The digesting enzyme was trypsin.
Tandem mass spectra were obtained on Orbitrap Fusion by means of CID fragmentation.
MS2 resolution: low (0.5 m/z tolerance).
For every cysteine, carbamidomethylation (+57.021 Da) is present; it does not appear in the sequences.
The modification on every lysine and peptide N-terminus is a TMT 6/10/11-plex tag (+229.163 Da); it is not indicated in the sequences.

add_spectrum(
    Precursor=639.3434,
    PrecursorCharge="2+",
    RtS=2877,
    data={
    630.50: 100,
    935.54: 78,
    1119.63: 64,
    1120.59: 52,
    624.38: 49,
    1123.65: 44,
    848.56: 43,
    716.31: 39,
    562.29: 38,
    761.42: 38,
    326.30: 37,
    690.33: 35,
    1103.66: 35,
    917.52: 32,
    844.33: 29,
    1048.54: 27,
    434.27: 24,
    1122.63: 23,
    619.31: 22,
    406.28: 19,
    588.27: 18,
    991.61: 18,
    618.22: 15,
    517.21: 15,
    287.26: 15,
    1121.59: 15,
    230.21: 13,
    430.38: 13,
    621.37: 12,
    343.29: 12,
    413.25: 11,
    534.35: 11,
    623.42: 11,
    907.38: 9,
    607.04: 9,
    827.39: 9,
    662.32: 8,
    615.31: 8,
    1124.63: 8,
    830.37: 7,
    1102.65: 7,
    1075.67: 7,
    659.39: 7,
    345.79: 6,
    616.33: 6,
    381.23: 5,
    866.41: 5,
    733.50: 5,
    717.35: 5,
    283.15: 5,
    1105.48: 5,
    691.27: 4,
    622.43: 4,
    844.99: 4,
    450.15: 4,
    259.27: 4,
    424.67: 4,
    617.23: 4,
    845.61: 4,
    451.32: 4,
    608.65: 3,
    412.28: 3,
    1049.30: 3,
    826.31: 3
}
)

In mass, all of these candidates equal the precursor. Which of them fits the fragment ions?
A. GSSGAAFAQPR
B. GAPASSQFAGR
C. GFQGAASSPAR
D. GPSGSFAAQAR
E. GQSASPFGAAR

C = GFQGAASSPAR.

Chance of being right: 99%
Marked peaks: b1 = 287.26, y3 = 343.29, a2 = 406.28, y4-H2O = 412.28, y4-NH3 = 413.25, y4 = 430.38, b2 = 434.27, y5 = 517.21, a3 = 534.35, b3 = 562.29, y6 = 588.27, b4 = 619.31, prec-H2O++ = 630.50, y7 = 659.39, b5 = 690.33, b5 isotope = 691.27, y8 = 716.31, y8 isotope = 717.35, a6 = 733.50, b6 = 761.42, y9-H2O = 826.31, y9-NH3 = 827.39, b7-H2O = 830.37, y9 = 844.33, b7 = 848.56, b8-H2O = 917.52, b8 = 935.54, y10 = 991.61, b10 = 1103.66